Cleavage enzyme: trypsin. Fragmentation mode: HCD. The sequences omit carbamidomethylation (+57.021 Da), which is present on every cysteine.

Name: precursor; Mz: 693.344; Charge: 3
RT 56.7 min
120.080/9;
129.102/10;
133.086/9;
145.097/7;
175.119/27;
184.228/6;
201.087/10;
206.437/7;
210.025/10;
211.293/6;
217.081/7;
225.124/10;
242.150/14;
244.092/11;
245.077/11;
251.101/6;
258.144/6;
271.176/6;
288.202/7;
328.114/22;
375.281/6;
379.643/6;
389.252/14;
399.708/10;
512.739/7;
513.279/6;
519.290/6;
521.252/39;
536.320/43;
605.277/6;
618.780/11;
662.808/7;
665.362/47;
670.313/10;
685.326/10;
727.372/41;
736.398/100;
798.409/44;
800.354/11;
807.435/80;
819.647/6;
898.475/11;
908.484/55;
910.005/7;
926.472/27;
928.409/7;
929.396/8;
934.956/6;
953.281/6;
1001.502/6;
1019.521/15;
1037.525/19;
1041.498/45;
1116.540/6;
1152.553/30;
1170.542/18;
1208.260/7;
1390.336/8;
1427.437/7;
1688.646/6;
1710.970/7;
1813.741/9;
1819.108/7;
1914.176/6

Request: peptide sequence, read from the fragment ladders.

Charge 3+ and m/z 693.344 put the neutral mass of the precursor at 2077.010 Da.

y fragments, read from the C-terminus, starting with one water and one proton (19.018):
y1 175.119: +156.101 = R
y2 288.202: +113.083 = L/I
y3 389.252: +101.050 = T
y4 536.320: +147.068 = F
y5 665.362: +129.042 = E
y6 736.398: +71.036 = A
y7 807.435: +71.037 = A
y8 908.484: +101.049 = T
y9 1037.525: +129.041 = E
y10 1152.553: +115.028 = D
Remaining mass between the last y ion and MH+: 925.46 = a stretch of undetermined residues

b ladder, read from the N-terminal end, beginning with a proton (1.007):
b2 242.150: +241.143 = perhaps L/I + Q (order unknown)
b4 513.279: +271.129 = perhaps D + R (order unknown)
b6 727.372: +214.093 = perhaps D + V (order unknown)
b7 798.409: +71.037 = A
b8 926.472: +128.063 = Q
b9 1041.498: +115.026 = D
b10 1170.542: +129.044 = E

So far the sequence reads [gap 241.143][gap 271.129][gap 214.093]AQDETAAEFTLR, with masses in place of the unread parts. Each L may be isoleucine.

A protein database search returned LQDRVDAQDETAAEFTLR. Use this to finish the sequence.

LQ weighs 241.143, for the gap of 241.143.
DR weighs 271.128, for the gap of 271.129.
VD weighs 214.095, for the gap of 214.093.
Calculated mass 2077.008 Da; observed 2077.010 Da.

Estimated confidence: almost certain
Annotation:
120.080  F immonium
175.119  y1
201.087  int. AE
217.081  int. DE-CO
225.124  b2-NH3
242.150  b2
244.092  int. QD
245.077  int. DE
271.176  y2-NH3
288.202  y2
389.252  y3
399.708  b7²⁺
512.739  b9-NH3²⁺
513.279  b4
519.290  y4-NH3
521.252  b9²⁺
536.320  y4
662.808  b12-H2O²⁺
665.362  y5
727.372  b6
736.398  y6
798.409  b7
807.435  y7
898.475  a8
908.484  y8
926.472  b8
1019.521  y9-H2O
1037.525  y9
1041.498  b9
1152.553  y10
1170.542  b10